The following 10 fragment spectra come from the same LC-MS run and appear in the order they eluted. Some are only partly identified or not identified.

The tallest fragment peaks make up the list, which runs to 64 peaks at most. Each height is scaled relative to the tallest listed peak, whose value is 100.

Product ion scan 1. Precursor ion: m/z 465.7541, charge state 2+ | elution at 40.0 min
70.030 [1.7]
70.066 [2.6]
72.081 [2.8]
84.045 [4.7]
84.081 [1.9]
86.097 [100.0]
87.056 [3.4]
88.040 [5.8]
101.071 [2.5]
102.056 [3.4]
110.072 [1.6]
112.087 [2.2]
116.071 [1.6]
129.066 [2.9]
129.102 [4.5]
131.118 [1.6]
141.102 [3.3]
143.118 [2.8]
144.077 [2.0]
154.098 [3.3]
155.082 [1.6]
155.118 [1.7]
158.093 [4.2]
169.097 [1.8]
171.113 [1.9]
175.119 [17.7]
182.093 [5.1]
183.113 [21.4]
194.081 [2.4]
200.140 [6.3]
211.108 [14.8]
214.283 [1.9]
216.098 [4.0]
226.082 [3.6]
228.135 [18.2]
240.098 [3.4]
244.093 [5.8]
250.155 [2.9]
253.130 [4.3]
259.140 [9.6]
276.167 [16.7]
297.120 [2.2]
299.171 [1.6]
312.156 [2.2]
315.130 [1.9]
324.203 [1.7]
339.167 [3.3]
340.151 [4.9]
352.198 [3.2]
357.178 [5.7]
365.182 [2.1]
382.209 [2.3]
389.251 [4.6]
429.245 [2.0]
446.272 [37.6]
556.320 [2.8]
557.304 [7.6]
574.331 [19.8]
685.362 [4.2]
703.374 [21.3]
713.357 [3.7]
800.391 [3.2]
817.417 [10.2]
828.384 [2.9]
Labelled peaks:
* 175.119 = y_1
* 276.167 = y_2
* 389.251 = y_3
* 446.272 = y_4
* 574.331 = y_5
* 703.374 = y_6
* 817.417 = y_7
* 228.135 = b_2
* 357.178 = b_3
* 158.093 = y_1-NH3
* 259.140 = y_2-NH3
* 429.245 = y_4-NH3
* 556.320 = y_5-H2O
* 557.304 = y_5-NH3
* 685.362 = y_6-H2O
* 800.391 = y_7-NH3
* 211.108 = b_2-NH3
* 339.167 = b_3-H2O
* 340.151 = b_3-NH3
* 200.140 = a_2
* 143.118 = int. GI-CO
* 171.113 = int. GI
* 216.098 = int. NE-CO
* 226.082 = int. NE-H2O
* 244.093 = int. NE
* 297.120 = int. EQG-H2O
* 299.171 = int. QGI
* 315.130 = int. EQG
* 84.045 = immonium E-H2O
* 86.097 = immonium L/I
* 87.056 = immonium N
* 101.071 = immonium Q
* 102.056 = immonium E
* 112.087 = immonium R-NH3
Interpretation: LNEQGITR
Reliability: 99%
Other possibilities: none in contention

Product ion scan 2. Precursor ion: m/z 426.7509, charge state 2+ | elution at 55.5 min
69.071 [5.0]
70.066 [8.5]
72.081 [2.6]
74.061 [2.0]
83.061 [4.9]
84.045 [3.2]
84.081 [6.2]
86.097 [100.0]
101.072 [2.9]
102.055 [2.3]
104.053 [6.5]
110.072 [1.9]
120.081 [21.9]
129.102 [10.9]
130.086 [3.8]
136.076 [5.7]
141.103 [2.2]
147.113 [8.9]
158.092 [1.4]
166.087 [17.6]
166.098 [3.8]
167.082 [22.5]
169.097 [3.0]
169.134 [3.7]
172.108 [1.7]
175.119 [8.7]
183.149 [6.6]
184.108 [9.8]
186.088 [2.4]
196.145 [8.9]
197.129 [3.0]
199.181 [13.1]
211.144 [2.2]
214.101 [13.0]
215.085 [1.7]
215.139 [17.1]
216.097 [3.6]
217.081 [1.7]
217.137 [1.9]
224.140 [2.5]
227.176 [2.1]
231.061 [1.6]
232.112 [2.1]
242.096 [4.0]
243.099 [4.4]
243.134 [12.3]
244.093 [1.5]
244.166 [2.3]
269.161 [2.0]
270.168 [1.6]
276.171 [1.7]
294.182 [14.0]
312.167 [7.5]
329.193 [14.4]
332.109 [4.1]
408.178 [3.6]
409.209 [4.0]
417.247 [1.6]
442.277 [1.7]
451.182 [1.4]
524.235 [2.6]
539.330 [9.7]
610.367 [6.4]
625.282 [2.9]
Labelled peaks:
* 175.119 = y_1
* 329.193 = y_3
* 442.277 = y_4
* 539.330 = y_5
* 270.168 = y_5++
* 610.367 = y_6
* 243.134 = b_2
* 158.092 = y_1-NH3
* 312.167 = y_3-NH3
* 215.139 = a_2
* 141.103 = int. AP-CO
* 169.097 = int. AP
* 183.149 = int. PI-CO
* 211.144 = int. PI
* 70.066 = immonium P
* 84.045 = immonium E-H2O
* 86.097 = immonium L/I
* 102.055 = immonium E
Interpretation: IEAPIPGR
Reliability: 99%
Other possibilities: none in contention

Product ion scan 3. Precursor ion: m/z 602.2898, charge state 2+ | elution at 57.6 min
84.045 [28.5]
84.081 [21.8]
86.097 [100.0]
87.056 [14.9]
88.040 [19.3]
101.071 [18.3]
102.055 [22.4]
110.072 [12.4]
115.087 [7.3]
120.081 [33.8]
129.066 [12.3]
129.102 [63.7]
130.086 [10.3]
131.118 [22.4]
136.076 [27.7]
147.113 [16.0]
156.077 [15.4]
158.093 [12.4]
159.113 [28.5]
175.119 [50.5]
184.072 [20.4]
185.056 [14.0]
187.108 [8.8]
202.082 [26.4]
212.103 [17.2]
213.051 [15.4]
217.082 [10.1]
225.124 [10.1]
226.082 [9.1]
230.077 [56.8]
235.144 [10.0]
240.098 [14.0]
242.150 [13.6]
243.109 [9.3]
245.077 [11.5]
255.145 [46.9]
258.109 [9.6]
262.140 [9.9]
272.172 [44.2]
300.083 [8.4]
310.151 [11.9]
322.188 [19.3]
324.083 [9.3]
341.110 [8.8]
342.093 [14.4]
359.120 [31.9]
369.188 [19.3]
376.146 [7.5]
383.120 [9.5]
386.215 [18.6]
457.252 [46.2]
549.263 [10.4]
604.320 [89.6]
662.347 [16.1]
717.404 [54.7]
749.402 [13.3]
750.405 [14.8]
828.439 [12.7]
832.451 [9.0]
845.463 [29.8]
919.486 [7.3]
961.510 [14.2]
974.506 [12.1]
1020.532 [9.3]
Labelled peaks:
* 175.119 = y_1
* 272.172 = y_2
* 386.215 = y_3
* 457.252 = y_4
* 604.320 = y_5
* 717.404 = y_6
* 845.463 = y_7
* 974.506 = y_8
* 230.077 = b_2
* 359.120 = b_3
* 158.093 = y_1-NH3
* 255.145 = y_2-NH3
* 369.188 = y_3-NH3
* 828.439 = y_7-NH3
* 213.051 = b_2-NH3
* 341.110 = b_3-H2O
* 342.093 = b_3-NH3
* 87.056 = a_1
* 202.082 = a_2
* 212.103 = int. NP
* 217.082 = int. DE-CO
* 240.098 = int. EQ-H2O
* 242.150 = int. QL
* 245.077 = int. DE
* 258.109 = int. EQ
* 84.045 = immonium E-H2O
* 86.097 = immonium L/I
* 88.040 = immonium D
* 101.071 = immonium Q
* 102.055 = immonium E
* 120.081 = immonium F
Interpretation: NDEQLFANPR
Reliability: 99%
Other possibilities: none in contention

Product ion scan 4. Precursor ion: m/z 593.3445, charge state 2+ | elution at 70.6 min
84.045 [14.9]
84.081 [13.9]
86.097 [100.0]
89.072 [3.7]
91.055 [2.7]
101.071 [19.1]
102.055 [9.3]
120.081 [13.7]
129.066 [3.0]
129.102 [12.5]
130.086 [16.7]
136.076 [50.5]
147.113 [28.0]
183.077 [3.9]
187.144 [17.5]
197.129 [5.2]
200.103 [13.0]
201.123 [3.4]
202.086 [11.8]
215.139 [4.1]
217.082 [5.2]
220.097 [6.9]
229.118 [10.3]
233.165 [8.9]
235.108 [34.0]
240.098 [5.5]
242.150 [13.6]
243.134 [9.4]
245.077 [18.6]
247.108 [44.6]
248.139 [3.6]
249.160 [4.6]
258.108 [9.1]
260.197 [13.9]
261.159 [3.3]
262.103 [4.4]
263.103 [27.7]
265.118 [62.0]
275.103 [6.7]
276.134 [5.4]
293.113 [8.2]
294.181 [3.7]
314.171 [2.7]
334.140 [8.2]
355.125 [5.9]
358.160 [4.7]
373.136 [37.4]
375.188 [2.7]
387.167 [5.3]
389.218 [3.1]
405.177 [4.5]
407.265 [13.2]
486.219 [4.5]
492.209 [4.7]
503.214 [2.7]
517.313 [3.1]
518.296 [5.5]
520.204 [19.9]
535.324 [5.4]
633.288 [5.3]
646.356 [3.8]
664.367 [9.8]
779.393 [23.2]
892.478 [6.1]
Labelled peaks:
* 147.113 = y_1
* 260.197 = y_2
* 215.139 = b_2
* 129.102 = y_1-H2O
* 130.086 = y_1-NH3
* 197.129 = b_2-H2O
* 187.144 = a_2
* 84.045 = immonium E-H2O
* 84.081 = immonium K-NH3
* 86.097 = immonium L/I
* 102.055 = immonium E
Interpretation: TILNAANEVIK
Reliability: 90%
Other possibilities: none in contention

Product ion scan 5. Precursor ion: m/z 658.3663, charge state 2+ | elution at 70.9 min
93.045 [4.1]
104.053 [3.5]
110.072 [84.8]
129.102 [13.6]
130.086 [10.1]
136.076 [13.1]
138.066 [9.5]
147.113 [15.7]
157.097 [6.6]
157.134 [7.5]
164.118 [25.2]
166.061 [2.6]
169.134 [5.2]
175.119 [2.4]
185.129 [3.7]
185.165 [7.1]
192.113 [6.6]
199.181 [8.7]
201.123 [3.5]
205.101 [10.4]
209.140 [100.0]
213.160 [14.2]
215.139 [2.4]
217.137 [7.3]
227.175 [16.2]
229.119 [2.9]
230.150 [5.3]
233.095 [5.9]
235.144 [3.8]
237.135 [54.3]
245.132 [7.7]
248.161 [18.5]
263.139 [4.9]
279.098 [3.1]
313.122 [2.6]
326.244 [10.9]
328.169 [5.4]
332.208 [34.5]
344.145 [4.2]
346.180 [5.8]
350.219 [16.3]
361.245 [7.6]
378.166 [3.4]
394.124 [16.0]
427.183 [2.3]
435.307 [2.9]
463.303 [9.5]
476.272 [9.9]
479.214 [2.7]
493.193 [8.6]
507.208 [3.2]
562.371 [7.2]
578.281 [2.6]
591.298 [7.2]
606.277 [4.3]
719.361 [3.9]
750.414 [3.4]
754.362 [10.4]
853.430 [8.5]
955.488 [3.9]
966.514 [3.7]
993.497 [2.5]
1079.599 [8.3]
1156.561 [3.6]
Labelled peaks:
* 147.113 = y_1
* 248.161 = y_2
* 361.245 = y_3
* 476.272 = y_4
* 591.298 = y_5
* 754.362 = y_6
* 853.430 = y_7
* 966.514 = y_8
* 1079.599 = y_9
* 237.135 = b_2
* 350.219 = b_3
* 463.303 = b_4
* 562.371 = b_5
* 955.488 = b_8
* 129.102 = y_1-H2O
* 130.086 = y_1-NH3
* 230.150 = y_2-H2O
* 332.208 = b_3-H2O
* 209.140 = a_2
* 435.307 = a_4
* 185.165 = int. VL-CO
* 199.181 = int. LI-CO
* 201.123 = int. DL-CO
* 213.160 = int. VL
* 215.139 = int. LT
* 227.175 = int. LI
* 229.119 = int. DL
* 235.144 = int. VY-CO
* 263.139 = int. VY
* 279.098 = int. YD
* 326.244 = int. VLI
* 344.145 = int. DDL
* 378.166 = int. VYD
* 394.124 = int. YDD
* 493.193 = int. VYDD
* 507.208 = int. YDDL
* 110.072 = immonium H
* 136.076 = immonium Y
Interpretation: HVLIVYDDLTK
Reliability: 99%
Other possibilities: none in contention

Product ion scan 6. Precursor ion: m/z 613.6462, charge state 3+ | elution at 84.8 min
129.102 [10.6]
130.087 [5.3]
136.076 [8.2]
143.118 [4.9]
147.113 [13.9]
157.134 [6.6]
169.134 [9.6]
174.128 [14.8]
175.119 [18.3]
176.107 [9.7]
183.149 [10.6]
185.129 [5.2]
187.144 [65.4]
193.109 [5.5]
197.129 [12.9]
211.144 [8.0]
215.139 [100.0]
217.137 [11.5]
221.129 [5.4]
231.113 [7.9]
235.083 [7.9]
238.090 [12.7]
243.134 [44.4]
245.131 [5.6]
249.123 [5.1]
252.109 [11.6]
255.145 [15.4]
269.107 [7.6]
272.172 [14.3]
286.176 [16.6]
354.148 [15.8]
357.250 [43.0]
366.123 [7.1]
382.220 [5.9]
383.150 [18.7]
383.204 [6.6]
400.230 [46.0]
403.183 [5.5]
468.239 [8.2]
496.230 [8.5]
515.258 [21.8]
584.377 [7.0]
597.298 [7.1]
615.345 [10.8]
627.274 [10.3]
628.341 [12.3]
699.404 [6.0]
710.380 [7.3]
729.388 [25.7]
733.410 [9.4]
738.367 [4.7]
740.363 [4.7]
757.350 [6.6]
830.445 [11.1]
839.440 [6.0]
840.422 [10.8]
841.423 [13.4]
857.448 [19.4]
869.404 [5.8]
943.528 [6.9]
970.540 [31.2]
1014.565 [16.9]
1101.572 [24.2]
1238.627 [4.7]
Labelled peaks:
* 175.119 = y_1
* 272.172 = y_2
* 400.230 = y_3
* 515.258 = y_4
* 628.341 = y_5
* 729.388 = y_6
* 857.448 = y_7
* 970.540 = y_8
* 1101.572 = y_9
* 1238.627 = y_10
* 243.134 = b_2
* 738.367 = b_6
* 869.404 = b_7
* 255.145 = y_2-NH3
* 382.220 = y_3-H2O
* 383.204 = y_3-NH3
* 839.440 = y_7-H2O
* 840.422 = y_7-NH3
* 597.298 = b_10-H2O++
* 215.139 = a_2
* 217.137 = int. IM-CO
* 245.131 = int. IM
* 252.109 = int. NH
* 269.107 = int. HM
* 383.150 = int. MNH
Interpretation: LEIMNHMLQTIDQPR
Reliability: 99%
Other possibilities: none in contention

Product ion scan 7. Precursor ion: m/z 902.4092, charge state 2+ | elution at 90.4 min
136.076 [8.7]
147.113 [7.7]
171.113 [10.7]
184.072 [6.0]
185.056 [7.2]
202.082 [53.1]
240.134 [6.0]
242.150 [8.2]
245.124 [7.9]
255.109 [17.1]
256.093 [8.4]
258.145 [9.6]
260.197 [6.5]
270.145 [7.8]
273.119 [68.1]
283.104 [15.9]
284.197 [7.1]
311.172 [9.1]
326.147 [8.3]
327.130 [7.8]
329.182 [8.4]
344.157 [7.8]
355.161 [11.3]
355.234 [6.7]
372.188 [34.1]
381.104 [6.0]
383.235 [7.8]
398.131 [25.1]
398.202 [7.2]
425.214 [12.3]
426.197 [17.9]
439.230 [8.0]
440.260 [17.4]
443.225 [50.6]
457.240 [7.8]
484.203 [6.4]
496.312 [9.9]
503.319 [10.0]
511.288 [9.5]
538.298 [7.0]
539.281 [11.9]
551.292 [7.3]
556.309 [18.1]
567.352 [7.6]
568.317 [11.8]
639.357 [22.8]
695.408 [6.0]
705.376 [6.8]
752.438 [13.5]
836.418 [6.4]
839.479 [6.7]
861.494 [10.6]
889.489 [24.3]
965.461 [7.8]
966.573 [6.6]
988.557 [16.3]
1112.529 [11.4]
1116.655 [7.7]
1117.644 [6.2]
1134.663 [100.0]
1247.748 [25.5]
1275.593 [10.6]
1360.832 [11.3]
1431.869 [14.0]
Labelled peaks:
* 147.113 = y_1
* 260.197 = y_2
* 503.319 = y_5
* 705.376 = y_7
* 836.418 = y_8
* 965.461 = y_9
* 1112.529 = y_10
* 1275.593 = y_11
* 283.104 = b_3-H2O
* 398.131 = b_4-H2O
* 273.119 = a_3
* 136.076 = immonium Y
Interpretation: EGNDLYFEMSDSGVIK
Reliability: 99%
Other possibilities: none in contention

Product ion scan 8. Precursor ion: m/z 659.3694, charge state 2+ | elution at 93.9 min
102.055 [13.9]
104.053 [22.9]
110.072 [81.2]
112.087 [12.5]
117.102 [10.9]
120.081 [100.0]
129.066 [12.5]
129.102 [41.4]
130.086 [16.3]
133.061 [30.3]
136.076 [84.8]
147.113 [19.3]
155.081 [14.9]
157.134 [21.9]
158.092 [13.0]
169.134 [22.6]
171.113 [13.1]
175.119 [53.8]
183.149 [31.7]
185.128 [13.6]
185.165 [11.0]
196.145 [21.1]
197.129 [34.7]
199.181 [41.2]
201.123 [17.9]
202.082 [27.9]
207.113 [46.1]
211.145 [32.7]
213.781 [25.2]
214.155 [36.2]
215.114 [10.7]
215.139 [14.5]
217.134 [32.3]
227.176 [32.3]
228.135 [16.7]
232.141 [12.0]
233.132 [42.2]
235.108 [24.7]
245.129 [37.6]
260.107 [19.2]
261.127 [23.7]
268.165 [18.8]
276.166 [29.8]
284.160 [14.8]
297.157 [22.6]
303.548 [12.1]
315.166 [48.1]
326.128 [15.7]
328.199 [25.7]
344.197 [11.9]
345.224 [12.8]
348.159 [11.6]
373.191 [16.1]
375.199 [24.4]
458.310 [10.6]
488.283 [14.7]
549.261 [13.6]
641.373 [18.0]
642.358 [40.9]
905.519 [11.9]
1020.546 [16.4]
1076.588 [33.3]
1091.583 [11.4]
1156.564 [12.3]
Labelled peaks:
* 175.119 = y_1
* 1076.588 = y_8
* 158.092 = y_1-NH3
* 214.155 = a_2
* 112.087 = immonium R-NH3
* 136.076 = immonium Y
Interpretation: QLPTWQLYLR
Reliability: 60%
Other possibilities: another sequence or form, probability 40%

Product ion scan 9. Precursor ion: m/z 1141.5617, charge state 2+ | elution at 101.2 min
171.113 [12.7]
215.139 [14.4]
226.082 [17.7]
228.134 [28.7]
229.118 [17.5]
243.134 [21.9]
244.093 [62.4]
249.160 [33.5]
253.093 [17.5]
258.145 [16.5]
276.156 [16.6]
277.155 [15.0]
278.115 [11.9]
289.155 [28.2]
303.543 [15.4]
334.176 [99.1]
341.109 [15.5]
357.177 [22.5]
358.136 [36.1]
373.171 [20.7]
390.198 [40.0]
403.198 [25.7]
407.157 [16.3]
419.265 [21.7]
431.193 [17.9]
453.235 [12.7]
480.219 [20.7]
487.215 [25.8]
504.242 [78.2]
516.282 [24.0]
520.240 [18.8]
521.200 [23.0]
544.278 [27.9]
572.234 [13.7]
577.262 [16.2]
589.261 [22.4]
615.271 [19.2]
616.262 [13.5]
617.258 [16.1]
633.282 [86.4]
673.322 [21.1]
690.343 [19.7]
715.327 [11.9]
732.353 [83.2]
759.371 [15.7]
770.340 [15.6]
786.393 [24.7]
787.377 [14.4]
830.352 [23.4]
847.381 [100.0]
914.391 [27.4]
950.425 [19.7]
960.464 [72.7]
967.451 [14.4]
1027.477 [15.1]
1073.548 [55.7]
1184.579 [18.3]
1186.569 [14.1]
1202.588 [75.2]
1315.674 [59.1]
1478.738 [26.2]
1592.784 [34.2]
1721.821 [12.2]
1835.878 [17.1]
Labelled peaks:
* 276.156 = y_2
* 390.198 = y_3
* 504.242 = y_4
* 633.282 = y_5
* 732.353 = y_6
* 847.381 = y_7
* 960.464 = y_8
* 1073.548 = y_9
* 1202.588 = y_10
* 1315.674 = y_11
* 1478.738 = y_12
* 1592.784 = y_13
* 1721.821 = y_14
* 1835.878 = y_15
* 171.113 = b_2
* 334.176 = b_3
* 690.343 = b_6
* 967.451 = b_8
* 258.145 = y_2-H2O
* 373.171 = y_3-NH3
* 487.215 = y_4-NH3
* 615.271 = y_5-H2O
* 616.262 = y_5-NH3
* 715.327 = y_6-NH3
* 830.352 = y_7-NH3
* 1184.579 = y_10-H2O
* 544.278 = b_5-NH3
* 673.322 = b_6-NH3
* 950.425 = b_8-NH3
* 215.139 = int. IE-CO
* 226.082 = int. NE-H2O
* 228.134 = int. IN
* 229.118 = int. LD
* 243.134 = int. IE
* 244.093 = int. NE
* 249.160 = int. YI-CO
* 277.155 = int. YI
* 278.115 = int. NY
* 357.177 = int. INE
* 358.136 = int. NEN
* 407.157 = int. ENY
* 520.240 = int. YINE
* 521.200 = int. NENY
Interpretation: LGYINENYIELLDVENNEK
Reliability: 99%
Other possibilities: none in contention

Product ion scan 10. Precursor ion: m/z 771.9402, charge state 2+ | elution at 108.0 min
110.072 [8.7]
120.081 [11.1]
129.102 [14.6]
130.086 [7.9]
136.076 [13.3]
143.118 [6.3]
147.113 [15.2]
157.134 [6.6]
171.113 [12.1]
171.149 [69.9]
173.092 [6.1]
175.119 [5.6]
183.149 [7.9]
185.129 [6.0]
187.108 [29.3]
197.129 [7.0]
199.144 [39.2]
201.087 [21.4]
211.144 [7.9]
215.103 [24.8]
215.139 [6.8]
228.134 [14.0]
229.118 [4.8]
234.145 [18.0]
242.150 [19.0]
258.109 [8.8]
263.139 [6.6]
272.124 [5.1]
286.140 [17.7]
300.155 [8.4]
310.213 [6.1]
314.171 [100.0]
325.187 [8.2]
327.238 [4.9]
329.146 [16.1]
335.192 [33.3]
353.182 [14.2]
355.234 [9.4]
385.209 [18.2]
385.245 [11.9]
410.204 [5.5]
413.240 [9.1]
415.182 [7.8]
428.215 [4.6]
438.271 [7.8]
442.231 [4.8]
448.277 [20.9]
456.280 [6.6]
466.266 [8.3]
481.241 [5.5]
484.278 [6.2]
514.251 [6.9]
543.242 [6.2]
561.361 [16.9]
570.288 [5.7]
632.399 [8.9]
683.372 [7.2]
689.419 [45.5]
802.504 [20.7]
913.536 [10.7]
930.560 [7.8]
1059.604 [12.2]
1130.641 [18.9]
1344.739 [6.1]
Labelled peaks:
* 147.113 = y_1
* 234.145 = y_2
* 335.192 = y_3
* 448.277 = y_4
* 561.361 = y_5
* 632.399 = y_6
* 689.419 = y_7
* 802.504 = y_8
* 930.560 = y_9
* 1059.604 = y_10
* 1130.641 = y_11
* 1344.739 = y_13
* 199.144 = b_2
* 314.171 = b_3
* 413.240 = b_4
* 484.278 = b_5
* 129.102 = y_1-H2O
* 130.086 = y_1-NH3
* 913.536 = y_9-NH3
* 466.266 = b_5-H2O
* 171.149 = a_2
* 385.245 = a_4
* 456.280 = a_5
* 143.118 = int. VA-CO
* 157.134 = int. AL-CO
* 171.113 = int. VA
* 173.092 = int. AE-CO
* 185.129 = int. AL
* 187.108 = int. VD-CO
* 197.129 = int. LT-H2O
* 201.087 = int. AE
* 215.103 = int. VD
* 215.139 = int. LT
* 242.150 = int. QI
* 258.109 = int. EQ
* 286.140 = int. DVA
* 300.155 = int. VAE
* 329.146 = int. AEQ
* 355.234 = int. IGAL
* 385.209 = int. VDVA
* 415.182 = int. DVAE
* 428.215 = int. VAEQ
* 442.231 = int. AEQI
Interpretation: VVDVAEQIGALLTSK
Reliability: 99%
Other possibilities: none in contention

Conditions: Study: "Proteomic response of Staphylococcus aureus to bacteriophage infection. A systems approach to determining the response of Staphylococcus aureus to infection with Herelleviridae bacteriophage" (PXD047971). The sample was taken from Staphylococcus aureus. Experimental condition: strain: SA191REV (sequence type 239); material: cells; medium: LB. For digestion, trypsin was used. Spectra from Q Exactive HF.